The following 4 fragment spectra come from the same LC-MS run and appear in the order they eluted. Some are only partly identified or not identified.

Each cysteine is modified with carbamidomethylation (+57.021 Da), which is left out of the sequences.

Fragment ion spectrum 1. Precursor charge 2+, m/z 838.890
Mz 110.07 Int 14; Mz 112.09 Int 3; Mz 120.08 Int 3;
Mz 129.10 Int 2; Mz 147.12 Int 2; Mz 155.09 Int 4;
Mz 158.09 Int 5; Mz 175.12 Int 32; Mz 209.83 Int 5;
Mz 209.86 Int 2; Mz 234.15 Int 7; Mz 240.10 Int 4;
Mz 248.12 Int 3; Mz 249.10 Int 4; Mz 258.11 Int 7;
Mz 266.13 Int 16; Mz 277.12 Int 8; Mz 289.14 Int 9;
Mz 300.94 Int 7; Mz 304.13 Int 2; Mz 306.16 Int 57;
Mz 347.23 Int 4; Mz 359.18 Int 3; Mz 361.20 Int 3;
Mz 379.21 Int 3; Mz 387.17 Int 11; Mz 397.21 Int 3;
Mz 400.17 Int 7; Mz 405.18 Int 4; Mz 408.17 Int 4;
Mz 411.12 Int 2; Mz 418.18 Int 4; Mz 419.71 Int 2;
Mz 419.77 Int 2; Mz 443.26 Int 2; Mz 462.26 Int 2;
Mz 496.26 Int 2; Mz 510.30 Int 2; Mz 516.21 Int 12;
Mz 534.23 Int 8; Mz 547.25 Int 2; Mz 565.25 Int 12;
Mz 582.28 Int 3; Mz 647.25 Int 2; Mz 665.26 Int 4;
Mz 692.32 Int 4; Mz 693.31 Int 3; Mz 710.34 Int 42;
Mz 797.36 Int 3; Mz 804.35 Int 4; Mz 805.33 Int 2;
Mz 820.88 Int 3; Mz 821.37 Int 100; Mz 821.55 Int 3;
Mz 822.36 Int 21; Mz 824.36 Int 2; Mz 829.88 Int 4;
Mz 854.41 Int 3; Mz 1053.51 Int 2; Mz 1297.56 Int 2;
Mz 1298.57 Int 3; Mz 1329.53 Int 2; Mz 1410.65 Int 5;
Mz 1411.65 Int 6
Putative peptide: HQLEDAEN[+0.9840]NYDLSK, probability 0.30; alternatively HQLEDAENN[+0.9840]YDLSK, probability 0.20; alternatively HQLEDAENNYDLSK via the M+1 peak, probability 0.15
Observed mass: 1675.765 Da
Ions assigned for the first candidate:
Mz 110.07 Int 14 [immonium H]; Mz 112.09 Int 3 [unknown]; Mz 120.08 Int 3 [unknown];
Mz 129.10 Int 2 [y1-18]; Mz 147.12 Int 2 [y1]; Mz 155.09 Int 4 [unknown];
Mz 158.09 Int 5 [unknown]; Mz 175.12 Int 32 [unknown]; Mz 209.83 Int 5 [unknown];
Mz 209.86 Int 2 [unknown]; Mz 234.15 Int 7 [y2]; Mz 240.10 Int 4 [unknown];
Mz 248.12 Int 3 [b2-18]; Mz 249.10 Int 4 [b2-17]; Mz 258.11 Int 7 [unknown];
Mz 266.13 Int 16 [b2]; Mz 277.12 Int 8 [unknown]; Mz 289.14 Int 9 [unknown];
Mz 300.94 Int 7 [unknown]; Mz 304.13 Int 2 [unknown]; Mz 306.16 Int 57 [unknown];
Mz 347.23 Int 4 [y3]; Mz 359.18 Int 3 [unknown]; Mz 361.20 Int 3 [b3-18];
Mz 379.21 Int 3 [b3]; Mz 387.17 Int 11 [unknown]; Mz 397.21 Int 3 [unknown];
Mz 400.17 Int 7 [unknown]; Mz 405.18 Int 4 [unknown]; Mz 408.17 Int 4 [unknown];
Mz 411.12 Int 2 [unknown]; Mz 418.18 Int 4 [unknown]; Mz 419.71 Int 2 [unknown];
Mz 419.77 Int 2 [unknown]; Mz 443.26 Int 2 [unknown]; Mz 462.26 Int 2 [y4];
Mz 496.26 Int 2 [unknown]; Mz 510.30 Int 2 [unknown]; Mz 516.21 Int 12 [unknown];
Mz 534.23 Int 8 [unknown]; Mz 547.25 Int 2 [unknown]; Mz 565.25 Int 12 [unknown];
Mz 582.28 Int 3 [unknown]; Mz 647.25 Int 2 [unknown]; Mz 665.26 Int 4 [unknown];
Mz 692.32 Int 4 [unknown]; Mz 693.31 Int 3 [unknown]; Mz 710.34 Int 42 [unknown];
Mz 797.36 Int 3 [unknown]; Mz 804.35 Int 4 [unknown]; Mz 805.33 Int 2 [unknown];
Mz 820.88 Int 3 [unknown]; Mz 821.37 Int 100 [unknown]; Mz 821.55 Int 3 [unknown];
Mz 822.36 Int 21 [unknown]; Mz 824.36 Int 2 [unknown]; Mz 829.88 Int 4 [parent-18^2];
Mz 854.41 Int 3 [y7]; Mz 1053.51 Int 2 [unknown]; Mz 1297.56 Int 2 [unknown];
Mz 1298.57 Int 3 [y11]; Mz 1329.53 Int 2 [unknown]; Mz 1410.65 Int 5 [unknown];
Mz 1411.65 Int 6 [y12]

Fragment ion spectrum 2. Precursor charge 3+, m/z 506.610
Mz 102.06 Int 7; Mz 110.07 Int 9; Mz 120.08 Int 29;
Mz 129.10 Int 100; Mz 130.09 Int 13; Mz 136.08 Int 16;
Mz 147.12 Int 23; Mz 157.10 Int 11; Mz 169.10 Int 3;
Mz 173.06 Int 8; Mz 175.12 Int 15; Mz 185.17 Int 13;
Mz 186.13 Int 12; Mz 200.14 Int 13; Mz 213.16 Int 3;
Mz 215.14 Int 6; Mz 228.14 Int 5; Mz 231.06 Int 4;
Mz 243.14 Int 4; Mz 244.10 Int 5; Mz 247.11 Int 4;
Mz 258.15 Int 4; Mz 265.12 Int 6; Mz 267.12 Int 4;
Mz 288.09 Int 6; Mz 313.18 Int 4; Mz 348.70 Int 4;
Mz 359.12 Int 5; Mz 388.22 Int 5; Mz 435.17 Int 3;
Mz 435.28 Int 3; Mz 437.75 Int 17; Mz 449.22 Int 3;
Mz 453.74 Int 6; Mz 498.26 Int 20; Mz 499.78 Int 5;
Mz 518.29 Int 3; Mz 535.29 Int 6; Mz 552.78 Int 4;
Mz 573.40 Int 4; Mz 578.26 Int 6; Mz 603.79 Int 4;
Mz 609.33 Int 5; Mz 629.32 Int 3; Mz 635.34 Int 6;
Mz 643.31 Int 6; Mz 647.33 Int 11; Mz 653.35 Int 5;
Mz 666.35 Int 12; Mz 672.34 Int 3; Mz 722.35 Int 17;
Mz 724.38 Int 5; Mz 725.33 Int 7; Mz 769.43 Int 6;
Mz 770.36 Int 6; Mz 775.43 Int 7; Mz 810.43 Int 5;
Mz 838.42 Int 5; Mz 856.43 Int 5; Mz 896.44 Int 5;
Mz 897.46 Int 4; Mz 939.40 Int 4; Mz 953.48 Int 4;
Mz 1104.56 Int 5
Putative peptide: GKNIDDVKEELEK via the M+1 peak, probability 0.99
Backbone bonds with an ion: 8 of 12 | Observed mass: 1516.808 Da (M+1 peak)
Ions assigned:
Mz 102.06 Int 7 [immonium E]; Mz 110.07 Int 9 [unknown]; Mz 120.08 Int 29 [unknown];
Mz 129.10 Int 100 [y1-18]; Mz 130.09 Int 13 [y1-17]; Mz 136.08 Int 16 [unknown];
Mz 147.12 Int 23 [y1]; Mz 157.10 Int 11 [unknown]; Mz 169.10 Int 3 [b2-17];
Mz 173.06 Int 8 [unknown]; Mz 175.12 Int 15 [unknown]; Mz 185.17 Int 13 [unknown];
Mz 186.13 Int 12 [b2]; Mz 200.14 Int 13 [unknown]; Mz 213.16 Int 3 [unknown];
Mz 215.14 Int 6 [unknown]; Mz 228.14 Int 5 [unknown]; Mz 231.06 Int 4 [unknown];
Mz 243.14 Int 4 [unknown]; Mz 244.10 Int 5 [unknown]; Mz 247.11 Int 4 [unknown];
Mz 258.15 Int 4 [y2-18]; Mz 265.12 Int 6 [unknown]; Mz 267.12 Int 4 [unknown];
Mz 288.09 Int 6 [unknown]; Mz 313.18 Int 4 [unknown]; Mz 348.70 Int 4 [unknown];
Mz 359.12 Int 5 [unknown]; Mz 388.22 Int 5 [y6^2]; Mz 435.17 Int 3 [unknown];
Mz 435.28 Int 3 [unknown]; Mz 437.75 Int 17 [y7^2]; Mz 449.22 Int 3 [unknown];
Mz 453.74 Int 6 [unknown]; Mz 498.26 Int 20 [unknown]; Mz 499.78 Int 5 [unknown];
Mz 518.29 Int 3 [y4]; Mz 535.29 Int 6 [unknown]; Mz 552.78 Int 4 [y9^2];
Mz 573.40 Int 4 [unknown]; Mz 578.26 Int 6 [unknown]; Mz 603.79 Int 4 [unknown];
Mz 609.33 Int 5 [y10^2]; Mz 629.32 Int 3 [y5-18]; Mz 635.34 Int 6 [unknown];
Mz 643.31 Int 6 [b6]; Mz 647.33 Int 11 [y5]; Mz 653.35 Int 5 [unknown];
Mz 666.35 Int 12 [y11^2]; Mz 672.34 Int 3 [unknown]; Mz 722.35 Int 17 [unknown];
Mz 724.38 Int 5 [unknown]; Mz 725.33 Int 7 [unknown]; Mz 769.43 Int 6 [unknown];
Mz 770.36 Int 6 [unknown]; Mz 775.43 Int 7 [y6]; Mz 810.43 Int 5 [unknown];
Mz 838.42 Int 5 [unknown]; Mz 856.43 Int 5 [unknown]; Mz 896.44 Int 5 [unknown];
Mz 897.46 Int 4 [unknown]; Mz 939.40 Int 4 [unknown]; Mz 953.48 Int 4 [unknown];
Mz 1104.56 Int 5 [y9]

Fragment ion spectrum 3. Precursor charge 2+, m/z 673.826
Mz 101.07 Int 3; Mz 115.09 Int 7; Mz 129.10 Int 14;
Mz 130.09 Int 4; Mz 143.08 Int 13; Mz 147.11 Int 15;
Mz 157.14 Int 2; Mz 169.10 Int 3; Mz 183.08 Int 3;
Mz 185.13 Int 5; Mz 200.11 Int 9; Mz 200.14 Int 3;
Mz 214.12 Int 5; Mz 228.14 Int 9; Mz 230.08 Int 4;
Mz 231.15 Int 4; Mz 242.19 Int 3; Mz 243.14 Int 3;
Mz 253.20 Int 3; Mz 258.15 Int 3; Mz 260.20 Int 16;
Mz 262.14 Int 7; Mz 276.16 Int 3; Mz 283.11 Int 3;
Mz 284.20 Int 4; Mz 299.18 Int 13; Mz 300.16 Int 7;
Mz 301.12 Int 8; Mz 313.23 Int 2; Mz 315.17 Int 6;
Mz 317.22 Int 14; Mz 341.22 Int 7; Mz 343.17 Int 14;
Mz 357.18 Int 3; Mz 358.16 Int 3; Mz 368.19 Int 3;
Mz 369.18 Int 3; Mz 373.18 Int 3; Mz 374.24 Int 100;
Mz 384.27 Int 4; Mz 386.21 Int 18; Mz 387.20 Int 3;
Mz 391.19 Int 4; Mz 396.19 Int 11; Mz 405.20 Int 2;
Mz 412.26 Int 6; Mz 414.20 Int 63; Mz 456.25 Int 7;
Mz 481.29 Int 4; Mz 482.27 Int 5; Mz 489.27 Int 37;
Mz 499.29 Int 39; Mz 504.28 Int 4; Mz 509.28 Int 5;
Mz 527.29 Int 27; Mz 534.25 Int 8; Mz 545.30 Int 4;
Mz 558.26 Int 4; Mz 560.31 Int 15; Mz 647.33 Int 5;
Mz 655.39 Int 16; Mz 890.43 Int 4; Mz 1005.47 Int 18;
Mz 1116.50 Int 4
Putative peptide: AAAQN[+0.9840]GWIEEEK, probability 0.90
Backbone bonds with an ion: 9 of 11 | Observed mass: 1345.637 Da
Ions assigned:
Mz 101.07 Int 3 [immonium Q]; Mz 115.09 Int 7 [a2]; Mz 129.10 Int 14 [y1-18];
Mz 130.09 Int 4 [y1-17]; Mz 143.08 Int 13 [b2]; Mz 147.11 Int 15 [y1];
Mz 157.14 Int 2 [unknown]; Mz 169.10 Int 3 [unknown]; Mz 183.08 Int 3 [unknown];
Mz 185.13 Int 5 [unknown]; Mz 200.11 Int 9 [unknown]; Mz 200.14 Int 3 [unknown];
Mz 214.12 Int 5 [b3]; Mz 228.14 Int 9 [unknown]; Mz 230.08 Int 4 [unknown];
Mz 231.15 Int 4 [unknown]; Mz 242.19 Int 3 [unknown]; Mz 243.14 Int 3 [unknown];
Mz 253.20 Int 3 [unknown]; Mz 258.15 Int 3 [y2-18]; Mz 260.20 Int 16 [unknown];
Mz 262.14 Int 7 [unknown]; Mz 276.16 Int 3 [y2]; Mz 283.11 Int 3 [unknown];
Mz 284.20 Int 4 [unknown]; Mz 299.18 Int 13 [unknown]; Mz 300.16 Int 7 [unknown];
Mz 301.12 Int 8 [unknown]; Mz 313.23 Int 2 [unknown]; Mz 315.17 Int 6 [unknown];
Mz 317.22 Int 14 [unknown]; Mz 341.22 Int 7 [unknown]; Mz 343.17 Int 14 [unknown];
Mz 357.18 Int 3 [unknown]; Mz 358.16 Int 3 [unknown]; Mz 368.19 Int 3 [unknown];
Mz 369.18 Int 3 [unknown]; Mz 373.18 Int 3 [unknown]; Mz 374.24 Int 100 [unknown];
Mz 384.27 Int 4 [unknown]; Mz 386.21 Int 18 [unknown]; Mz 387.20 Int 3 [unknown];
Mz 391.19 Int 4 [unknown]; Mz 396.19 Int 11 [unknown]; Mz 405.20 Int 2 [y3];
Mz 412.26 Int 6 [unknown]; Mz 414.20 Int 63 [unknown]; Mz 456.25 Int 7 [unknown];
Mz 481.29 Int 4 [unknown]; Mz 482.27 Int 5 [unknown]; Mz 489.27 Int 37 [unknown];
Mz 499.29 Int 39 [unknown]; Mz 504.28 Int 4 [unknown]; Mz 509.28 Int 5 [unknown];
Mz 527.29 Int 27 [unknown]; Mz 534.25 Int 8 [y4]; Mz 545.30 Int 4 [unknown];
Mz 558.26 Int 4 [y9-18^2]; Mz 560.31 Int 15 [unknown]; Mz 647.33 Int 5 [y5];
Mz 655.39 Int 16 [unknown]; Mz 890.43 Int 4 [y7]; Mz 1005.47 Int 18 [y8];
Mz 1116.50 Int 4 [y9-17]

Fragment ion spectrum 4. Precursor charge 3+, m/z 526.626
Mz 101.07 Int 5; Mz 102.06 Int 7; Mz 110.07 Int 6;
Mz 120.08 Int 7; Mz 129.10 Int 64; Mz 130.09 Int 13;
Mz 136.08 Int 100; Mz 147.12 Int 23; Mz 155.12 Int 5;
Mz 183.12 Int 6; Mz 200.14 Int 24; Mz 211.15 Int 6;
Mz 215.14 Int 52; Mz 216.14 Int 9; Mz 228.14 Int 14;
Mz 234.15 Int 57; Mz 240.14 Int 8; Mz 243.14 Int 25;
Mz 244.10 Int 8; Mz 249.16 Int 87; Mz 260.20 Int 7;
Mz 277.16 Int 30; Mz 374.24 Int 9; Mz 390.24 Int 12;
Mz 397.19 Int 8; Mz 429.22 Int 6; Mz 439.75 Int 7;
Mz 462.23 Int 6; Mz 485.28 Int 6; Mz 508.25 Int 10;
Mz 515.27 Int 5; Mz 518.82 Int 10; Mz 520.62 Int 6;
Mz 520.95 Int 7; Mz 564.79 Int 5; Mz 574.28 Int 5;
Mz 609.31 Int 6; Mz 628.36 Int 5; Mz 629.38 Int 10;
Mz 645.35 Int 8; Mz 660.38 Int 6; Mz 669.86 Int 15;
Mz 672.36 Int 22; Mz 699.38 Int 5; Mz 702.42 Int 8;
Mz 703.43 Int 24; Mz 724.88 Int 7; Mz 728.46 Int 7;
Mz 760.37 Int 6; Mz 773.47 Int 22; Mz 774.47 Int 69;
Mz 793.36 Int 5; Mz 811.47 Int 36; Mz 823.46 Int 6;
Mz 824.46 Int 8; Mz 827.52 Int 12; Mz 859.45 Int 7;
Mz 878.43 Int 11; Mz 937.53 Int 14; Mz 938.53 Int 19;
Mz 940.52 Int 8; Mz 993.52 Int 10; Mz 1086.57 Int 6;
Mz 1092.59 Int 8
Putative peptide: KENIVDYLRPDSK via the M+1 peak, probability 0.99
Backbone bonds with an ion: 6 of 12 | Observed mass: 1576.856 Da (M+1 peak)
Ions assigned:
Mz 101.07 Int 5 [unknown]; Mz 102.06 Int 7 [immonium E]; Mz 110.07 Int 6 [unknown];
Mz 120.08 Int 7 [unknown]; Mz 129.10 Int 64 [y1-18]; Mz 130.09 Int 13 [y1-17];
Mz 136.08 Int 100 [immonium Y]; Mz 147.12 Int 23 [y1]; Mz 155.12 Int 5 [unknown];
Mz 183.12 Int 6 [unknown]; Mz 200.14 Int 24 [unknown]; Mz 211.15 Int 6 [unknown];
Mz 215.14 Int 52 [unknown]; Mz 216.14 Int 9 [y2-18]; Mz 228.14 Int 14 [unknown];
Mz 234.15 Int 57 [y2]; Mz 240.14 Int 8 [b2-18]; Mz 243.14 Int 25 [unknown];
Mz 244.10 Int 8 [unknown]; Mz 249.16 Int 87 [unknown]; Mz 260.20 Int 7 [unknown];
Mz 277.16 Int 30 [unknown]; Mz 374.24 Int 9 [unknown]; Mz 390.24 Int 12 [unknown];
Mz 397.19 Int 8 [unknown]; Mz 429.22 Int 6 [unknown]; Mz 439.75 Int 7 [y7^2];
Mz 462.23 Int 6 [unknown]; Mz 485.28 Int 6 [b4]; Mz 508.25 Int 10 [unknown];
Mz 515.27 Int 5 [unknown]; Mz 518.82 Int 10 [unknown]; Mz 520.62 Int 6 [parent-17^3];
Mz 520.95 Int 7 [parent-17^3 M+1]; Mz 564.79 Int 5 [unknown]; Mz 574.28 Int 5 [unknown];
Mz 609.31 Int 6 [unknown]; Mz 628.36 Int 5 [unknown]; Mz 629.38 Int 10 [unknown];
Mz 645.35 Int 8 [unknown]; Mz 660.38 Int 6 [unknown]; Mz 669.86 Int 15 [unknown];
Mz 672.36 Int 22 [b11^2]; Mz 699.38 Int 5 [b6]; Mz 702.42 Int 8 [unknown];
Mz 703.43 Int 24 [unknown]; Mz 724.88 Int 7 [y12^2]; Mz 728.46 Int 7 [unknown];
Mz 760.37 Int 6 [unknown]; Mz 773.47 Int 22 [unknown]; Mz 774.47 Int 69 [unknown];
Mz 793.36 Int 5 [unknown]; Mz 811.47 Int 36 [unknown]; Mz 823.46 Int 6 [unknown];
Mz 824.46 Int 8 [unknown]; Mz 827.52 Int 12 [unknown]; Mz 859.45 Int 7 [unknown];
Mz 878.43 Int 11 [unknown]; Mz 937.53 Int 14 [unknown]; Mz 938.53 Int 19 [unknown];
Mz 940.52 Int 8 [unknown]; Mz 993.52 Int 10 [y8]; Mz 1086.57 Int 6 [unknown];
Mz 1092.59 Int 8 [y9]

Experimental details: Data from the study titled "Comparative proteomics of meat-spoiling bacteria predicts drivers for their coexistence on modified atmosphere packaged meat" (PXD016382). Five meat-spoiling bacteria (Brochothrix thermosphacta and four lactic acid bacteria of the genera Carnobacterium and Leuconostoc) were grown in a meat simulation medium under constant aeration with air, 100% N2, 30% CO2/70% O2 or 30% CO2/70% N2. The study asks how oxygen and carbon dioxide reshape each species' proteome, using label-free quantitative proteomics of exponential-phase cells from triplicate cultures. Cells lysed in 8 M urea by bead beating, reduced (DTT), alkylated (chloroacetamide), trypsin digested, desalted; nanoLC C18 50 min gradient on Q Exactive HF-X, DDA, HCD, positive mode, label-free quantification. Sample conditions: material: bacterial cells; medium: meat simulation medium; time: exponential growth phase. Cleavage enzyme: trypsin. Acquisition details: instrument Q Exactive HF-X, fragmentation HCD.